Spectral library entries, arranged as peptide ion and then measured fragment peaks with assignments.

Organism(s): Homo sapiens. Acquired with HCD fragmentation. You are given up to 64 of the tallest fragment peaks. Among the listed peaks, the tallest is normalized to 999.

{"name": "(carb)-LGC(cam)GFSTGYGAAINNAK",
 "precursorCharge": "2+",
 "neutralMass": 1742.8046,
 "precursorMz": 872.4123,
 "MZ": [101.072, 110.072, 120.081, 129.102, 130.087, 133.043, 136.076, 141.102, 147.113, 157.097, 159.092, 165.103, 175.120, 184.071, 189.087, 199.072, 214.120, 217.081, 218.061, 218.150, 231.145, 243.136, 275.081, 283.140, 332.194, 338.183, 340.161, 346.140, 394.156, 408.189, 427.254, 429.209, 431.171, 442.288, 446.235, 460.306, 521.275, 526.324, 559.320, 627.365, 630.362, 650.317, 701.396, 758.417, 759.410, 781.361, 843.377, 921.478, 968.467, 969.460, 978.501, 1079.545, 1085.529, 1086.533, 1099.606, 1131.525, 1132.519, 1166.581, 1200.573, 1218.558, 1219.560, 1231.691, 1313.660, 1370.658],
 "relInt": [95, 198, 999, 557, 133, 292, 334, 107, 240, 198, 106, 133, 164, 138, 103, 100, 137, 194, 145, 104, 144, 97, 212, 117, 113, 156, 328, 187, 157, 195, 133, 103, 135, 100, 417, 108, 98, 120, 136, 103, 166, 109, 93, 369, 109, 114, 132, 171, 130, 135, 388, 289, 109, 111, 134, 106, 118, 365, 94, 92, 119, 123, 93, 124],
 "label": ["", "", "imm. F", "a1", "y1-NH3", "imm. C(cam)", "imm. Y", "", "y1", "b1", "", "", "", "", "int ST", "", "b2", "", "int GC(cam)", "y2", "", "", "int GC(cam)G", "", "y3", "", "", "", "", "", "", "y4-NH3", "b4", "", "y4", "", "", "", "y5", "", "y6", "", "y7", "y8", "", "", "", "y9", "", "", "y10", "y11", "", "", "", "", "", "y12", "", "", "", "", "y13", "y14"]}
ID confidence: 0.99

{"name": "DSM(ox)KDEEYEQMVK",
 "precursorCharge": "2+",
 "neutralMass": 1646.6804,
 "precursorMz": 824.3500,
 "MZ": [110.071, 129.102, 130.086, 136.075, 147.113, 203.066, 212.139, 228.170, 240.097, 246.181, 253.093, 258.107, 268.091, 276.137, 332.091, 337.046, 350.102, 377.222, 414.196, 421.170, 478.194, 487.268, 488.253, 505.281, 529.222, 572.208, 575.211, 580.724, 593.225, 634.322, 636.237, 649.802, 658.259, 691.321, 701.759, 722.262, 723.322, 734.831, 735.322, 766.831, 783.348, 783.837, 792.347, 794.295, 797.386, 806.836, 815.342, 815.838, 833.289, 851.303, 926.431, 1014.372, 1024.369, 1055.469, 1079.412, 1143.414, 1152.478, 1170.499, 1207.472, 1271.461, 1298.595, 1338.508, 1402.504, 1501.572],
 "relInt": [40, 280, 106, 38, 213, 38, 61, 20, 22, 176, 25, 24, 45, 62, 88, 49, 116, 181, 62, 41, 51, 43, 44, 126, 76, 57, 19, 20, 95, 108, 82, 135, 22, 102, 40, 57, 156, 111, 68, 183, 123, 154, 999, 49, 147, 41, 176, 194, 19, 61, 136, 82, 19, 223, 22, 71, 40, 521, 35, 62, 153, 52, 51, 20],
 "label": ["", "y1-H2O", "y1-NH3", "imm. Y", "y1", "b2", "", "y2-H2O", "int EQ-H2O", "y2", "", "int EQ", "", "int M(ox)K", "b3-H2O", "", "b3", "y3", "b4-CH4SO", "int YEQ", "b4", "y4-H2O", "y4-NH3", "y4", "b5-CH4SO", "b9++", "b5-H2O", "", "b5", "y5", "b10++", "y10++", "", "y11-CH4SO++", "b11++", "b6", "y11++", "y12-CH4SO++", "", "y12++", "", "", "parent-CH4SO++", "", "y6", "", "parent-H2O++", "parent-NH3++", "b7-H2O", "b7", "y7", "b8", "", "y8", "b9-CH4SO", "b9", "y9-H2O", "y9", "b10-CH4SO", "b10", "y10", "b11-CH4SO", "b11", "b12"]}
ID confidence: 0.99